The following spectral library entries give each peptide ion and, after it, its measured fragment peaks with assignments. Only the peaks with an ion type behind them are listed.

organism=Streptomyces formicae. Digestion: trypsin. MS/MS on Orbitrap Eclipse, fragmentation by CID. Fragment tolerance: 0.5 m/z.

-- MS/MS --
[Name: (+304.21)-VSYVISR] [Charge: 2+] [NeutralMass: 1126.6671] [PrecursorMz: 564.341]
# m/e	INTENSITY	Ion
175.08	0.14	y1
245.13	0.16	y2-NH3
404.32	0.36	b1
555.31	1.00	prec-H2O²⁺
654.46	0.33	b3
724.42	0.55	y6
753.45	0.66	b4
866.54	0.48	b5
953.59	0.54	b6
Conf.: confident, 99%